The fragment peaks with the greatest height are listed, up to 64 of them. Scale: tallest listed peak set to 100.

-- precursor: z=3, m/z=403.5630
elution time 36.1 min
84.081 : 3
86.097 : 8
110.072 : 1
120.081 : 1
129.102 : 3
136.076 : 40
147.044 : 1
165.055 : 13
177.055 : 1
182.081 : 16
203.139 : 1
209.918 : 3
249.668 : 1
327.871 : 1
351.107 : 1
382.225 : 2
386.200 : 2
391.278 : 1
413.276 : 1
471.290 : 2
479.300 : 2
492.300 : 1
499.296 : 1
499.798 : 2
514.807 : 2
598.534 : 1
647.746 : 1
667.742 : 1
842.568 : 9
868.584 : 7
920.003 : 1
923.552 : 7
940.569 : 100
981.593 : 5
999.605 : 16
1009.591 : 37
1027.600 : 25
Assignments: 940.569 (b8), 136.076 (imm(Y)), 1009.591 (b9-18), 1027.600 (b9), 182.081 (y1), 999.605 (a9), 86.097 (imm(L/I)), 923.552 (b8-17), 84.081 (imm(K-17)), 413.276 (b7^2+), 249.668 (b4^2+)
Sequences that fit:
- GRKRLITDSY [0.90]
PTMs: none; Calculated mass: 1207.6673 Da; Error: -0.1 ppm; Backbone bonds with an ion: 4 of 9; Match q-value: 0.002; From protein: DNA polymerase delta subunit 4 (POLD4, Q9HCU8); Organism: Homo sapiens; Order taken from the database: G1-R4, L5-T7

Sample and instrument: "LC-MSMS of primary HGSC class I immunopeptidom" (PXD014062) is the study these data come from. In terms of species, the sample is from Homo sapiens. The sample: material: ovarian tumor tissue; clinical group: high-grade serous ovarian carcinoma; extract: MHC class I immunoprecipitated peptides (W6/32). The peptides were not produced by a protease digestion step. The mass spectrometer was Q Exactive HF.